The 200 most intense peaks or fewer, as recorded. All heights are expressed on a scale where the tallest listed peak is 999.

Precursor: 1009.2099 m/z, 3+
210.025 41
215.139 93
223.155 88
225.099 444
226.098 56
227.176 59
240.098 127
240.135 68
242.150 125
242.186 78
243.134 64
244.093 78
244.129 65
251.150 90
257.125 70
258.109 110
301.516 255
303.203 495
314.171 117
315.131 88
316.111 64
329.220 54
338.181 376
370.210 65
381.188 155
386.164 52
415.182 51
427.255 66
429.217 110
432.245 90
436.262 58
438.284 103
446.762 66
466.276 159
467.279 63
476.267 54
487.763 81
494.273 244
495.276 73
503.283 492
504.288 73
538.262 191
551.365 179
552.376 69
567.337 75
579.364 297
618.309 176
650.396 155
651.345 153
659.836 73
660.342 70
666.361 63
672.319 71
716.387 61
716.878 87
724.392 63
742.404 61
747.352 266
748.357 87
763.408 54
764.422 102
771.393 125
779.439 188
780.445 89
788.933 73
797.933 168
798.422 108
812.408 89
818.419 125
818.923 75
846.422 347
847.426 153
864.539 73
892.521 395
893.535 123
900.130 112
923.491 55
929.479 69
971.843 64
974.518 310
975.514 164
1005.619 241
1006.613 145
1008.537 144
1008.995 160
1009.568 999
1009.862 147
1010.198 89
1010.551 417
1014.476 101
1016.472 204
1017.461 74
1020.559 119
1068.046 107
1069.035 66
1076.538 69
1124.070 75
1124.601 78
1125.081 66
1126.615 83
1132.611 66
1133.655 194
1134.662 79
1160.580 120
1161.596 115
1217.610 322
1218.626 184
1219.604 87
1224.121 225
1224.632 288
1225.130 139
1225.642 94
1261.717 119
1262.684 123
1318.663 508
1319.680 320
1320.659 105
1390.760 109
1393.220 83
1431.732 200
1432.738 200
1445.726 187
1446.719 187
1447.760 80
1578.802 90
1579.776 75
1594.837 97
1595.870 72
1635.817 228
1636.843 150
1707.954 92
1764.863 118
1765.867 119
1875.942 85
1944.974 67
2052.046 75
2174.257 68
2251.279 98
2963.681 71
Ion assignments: 303.203 -> y3 | 432.245 -> y4 | 503.283 -> y5 | 618.309 -> y6 | 747.352 -> y7 | 846.422 -> y8 | 974.518 -> y9 | 487.763 -> y9 2+ | 1160.580 -> y10 | 1217.610 -> y11 | 1318.663 -> y12 | 659.836 -> y12 2+ | 1431.732 -> y13 | 716.387 -> y13 2+ | 1578.802 -> y14 | 1635.817 -> y15 | 818.419 -> y15 2+ | 1764.863 -> y16 | 1124.070 -> y20 2+ | 1224.121 -> y22 2+ | 242.186 -> b2 | 329.220 -> b3 | 466.276 -> b4 | 579.364 -> b5 | 650.396 -> b6 | 779.439 -> b7 | 892.521 -> b8 | 446.762 -> b8 2+ | 1005.619 -> b9 | 1133.655 -> b10 | 567.337 -> b10 2+ | 1261.717 -> b11 | 1390.760 -> b12 | 724.392 -> b13 2+ | 1594.837 -> b14 | 797.933 -> b14 2+ | 1707.954 -> b15 | 2052.046 -> b18 | 1875.942 -> y17-NH3 | 1447.760 -> y26-H2O 2+ | 788.933 -> b14-H2O 2+ | 438.284 -> a4 | 551.365 -> a5 | 215.139 -> int(IT) | 223.155 -> int(HI-CO) | 225.099 -> int(SH) | 227.176 -> int(IL) | 240.098 -> int(QE-H2O) | 242.150 -> int(LQ) | 243.134 -> int(EI) | 251.150 -> int(HI) | 257.125 -> int(QQ) | 258.109 -> int(QE) | 314.171 -> int(IAE) | 315.131 -> int(QEG) | 316.111 -> int(EDA) | 338.181 -> int(SHI) | 370.210 -> int(LQQ) | 386.164 -> int(QQE) | 415.182 -> int(VEDA) | 427.255 -> int(IAEI) | 467.279 -> b4 isotope | 504.288 -> y5 isotope | 660.342 -> y12 2+ isotope | 748.357 -> y7 isotope | 780.445 -> b7 isotope | 818.923 -> y15 2+ isotope | 847.426 -> y8 isotope | 975.514 -> y9 isotope | 1134.662 -> b10 isotope | 1224.632 -> y22 2+ isotope | 1225.130 -> y22 2+ 2nd isotope | 1225.642 -> y22 2+ 3rd isotope | 1432.738 -> y13 isotope | 1765.867 -> y16 isotope
Match: IKSHIAEILQQEGFITGWKVEDAEVGK
Match confidence: 99%
Chemical formula: C137H217N35O42; Precursor error: +5.2 ppm; Bond coverage: 23 of 26; Protein: Small ribosomal subunit protein uS8 (rpsH, A0ABY6IA48); Protein's organism: Streptomyces peucetius; Order taken from the database: I1-K2, V25-K27

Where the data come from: Species of origin: Streptomyces peucetius subsp. caesius. Cleaved with trypsin. Instrument and fragmentation method: Q Exactive HF, HCD.